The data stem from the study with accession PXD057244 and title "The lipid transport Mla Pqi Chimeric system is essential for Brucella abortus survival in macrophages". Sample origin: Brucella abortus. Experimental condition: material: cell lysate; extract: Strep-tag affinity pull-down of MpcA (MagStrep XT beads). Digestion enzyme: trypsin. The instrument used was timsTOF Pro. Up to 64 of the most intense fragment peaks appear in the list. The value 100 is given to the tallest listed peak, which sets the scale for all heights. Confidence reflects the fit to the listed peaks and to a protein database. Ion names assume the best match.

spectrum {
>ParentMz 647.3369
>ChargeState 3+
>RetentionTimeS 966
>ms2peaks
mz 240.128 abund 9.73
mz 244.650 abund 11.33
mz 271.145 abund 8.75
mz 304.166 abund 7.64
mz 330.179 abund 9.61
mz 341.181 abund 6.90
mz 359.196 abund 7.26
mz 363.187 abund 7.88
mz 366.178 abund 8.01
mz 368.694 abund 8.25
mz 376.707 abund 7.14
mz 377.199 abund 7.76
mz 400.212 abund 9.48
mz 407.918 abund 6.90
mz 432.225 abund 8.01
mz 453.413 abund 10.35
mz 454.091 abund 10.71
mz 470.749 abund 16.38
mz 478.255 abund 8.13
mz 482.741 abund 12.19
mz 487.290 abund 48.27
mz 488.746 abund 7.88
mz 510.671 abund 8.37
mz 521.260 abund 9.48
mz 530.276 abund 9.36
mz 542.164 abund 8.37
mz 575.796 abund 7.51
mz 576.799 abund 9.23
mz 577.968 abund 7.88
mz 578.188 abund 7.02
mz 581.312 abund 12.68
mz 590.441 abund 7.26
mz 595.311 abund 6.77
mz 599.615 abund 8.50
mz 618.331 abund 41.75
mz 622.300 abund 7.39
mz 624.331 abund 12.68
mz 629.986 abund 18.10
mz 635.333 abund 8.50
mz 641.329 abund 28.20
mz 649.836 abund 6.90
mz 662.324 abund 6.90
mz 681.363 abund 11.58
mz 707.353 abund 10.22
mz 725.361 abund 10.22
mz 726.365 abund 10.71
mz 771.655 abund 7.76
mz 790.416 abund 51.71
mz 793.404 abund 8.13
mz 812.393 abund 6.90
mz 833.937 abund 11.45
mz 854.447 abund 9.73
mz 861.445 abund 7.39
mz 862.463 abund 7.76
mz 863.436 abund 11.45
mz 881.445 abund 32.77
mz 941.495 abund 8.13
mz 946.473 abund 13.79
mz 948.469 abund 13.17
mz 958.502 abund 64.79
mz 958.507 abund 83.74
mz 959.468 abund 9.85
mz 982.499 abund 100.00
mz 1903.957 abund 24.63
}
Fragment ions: b6-H2O²⁺ = 304.166, int(PATA) = 341.181, b7²⁺ = 377.199, b8-H2O²⁺ = 432.225, y10-H2O²⁺ = 470.749, b9-H2O²⁺ = 482.741, y5 = 487.290, y11²⁺ = 530.276, b11²⁺ = 575.796, y6 = 618.331, parent-H2O³⁺ = 641.329, y13-NH3²⁺ = 649.836, y8 = 790.416, y16²⁺ = 793.404, y9 = 861.445, b8-H2O = 863.436, b8 = 881.445, y10-NH3 = 941.495, y10 = 958.502, b9 = 982.499
Top hit: EKPAQAQQTPATAMPATAK
Confidence: 0.90
Alternatives: nothing close
Modifications: none; Matched intensity: 49%; Backbone bonds with an ion: 8 of 18; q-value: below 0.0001; Organism: Brucella abortus; Precursor neutral mass: 1938.989 Da; Residues whose order the peaks leave open: E1-P3, A4-Q7, T12-A13, P15-K19